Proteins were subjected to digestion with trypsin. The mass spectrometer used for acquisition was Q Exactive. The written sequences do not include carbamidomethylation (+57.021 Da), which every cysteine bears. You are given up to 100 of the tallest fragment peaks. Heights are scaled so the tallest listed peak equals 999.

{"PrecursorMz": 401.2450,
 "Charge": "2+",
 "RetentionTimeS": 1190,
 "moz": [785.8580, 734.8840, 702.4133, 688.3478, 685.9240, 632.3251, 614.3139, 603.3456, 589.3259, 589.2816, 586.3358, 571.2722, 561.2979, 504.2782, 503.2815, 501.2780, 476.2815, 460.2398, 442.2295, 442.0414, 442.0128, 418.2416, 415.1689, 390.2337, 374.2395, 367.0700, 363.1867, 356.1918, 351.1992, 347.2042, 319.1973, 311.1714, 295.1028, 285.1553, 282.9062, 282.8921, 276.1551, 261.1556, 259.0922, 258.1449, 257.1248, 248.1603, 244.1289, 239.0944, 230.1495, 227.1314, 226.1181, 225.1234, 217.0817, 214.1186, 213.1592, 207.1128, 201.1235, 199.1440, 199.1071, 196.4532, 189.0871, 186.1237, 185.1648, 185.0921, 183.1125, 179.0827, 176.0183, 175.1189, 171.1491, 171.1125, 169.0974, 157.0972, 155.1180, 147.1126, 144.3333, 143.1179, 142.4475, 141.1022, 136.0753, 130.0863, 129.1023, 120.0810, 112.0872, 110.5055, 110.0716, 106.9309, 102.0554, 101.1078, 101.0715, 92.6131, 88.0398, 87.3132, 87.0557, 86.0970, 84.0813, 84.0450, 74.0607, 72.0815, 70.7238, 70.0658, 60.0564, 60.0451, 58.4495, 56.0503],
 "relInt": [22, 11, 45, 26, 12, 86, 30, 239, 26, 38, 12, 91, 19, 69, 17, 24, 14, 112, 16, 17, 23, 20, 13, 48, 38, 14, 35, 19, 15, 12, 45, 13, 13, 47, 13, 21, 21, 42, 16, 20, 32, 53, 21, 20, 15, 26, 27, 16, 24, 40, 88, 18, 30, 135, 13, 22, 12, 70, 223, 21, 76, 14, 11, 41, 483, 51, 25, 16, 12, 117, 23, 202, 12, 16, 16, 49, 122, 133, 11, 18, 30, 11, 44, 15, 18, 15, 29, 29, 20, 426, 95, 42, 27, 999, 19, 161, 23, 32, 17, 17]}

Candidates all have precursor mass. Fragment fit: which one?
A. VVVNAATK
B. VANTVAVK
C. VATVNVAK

The answer is VVVNAATK, option A. Count of matched b and y ions: 8 for A, 4 for B and 3 for C.

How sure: 99%
Peaks accounted for:
  147.1126 y1 +K
  248.1603 y2 +T
  319.1973 y3 +A
  390.2337 y4 +A
  504.2782 y5 +N
  603.3456 y6 +V
  702.4133 y7 +V
  199.1440 b2 +VV
  129.1023 y1-H2O
  130.0863 y1-NH3
  230.1495 y2-H2O
  244.1289 y5-NH3^2+
  171.1491 a2
  257.1248 internal-NAA
  285.1553 internal-VNA
  356.1918 internal-VNAA
  72.0815 immonium V
  74.0607 immonium T
  84.0813 immonium K-NH3
  87.0557 immonium N
  101.1078 immonium K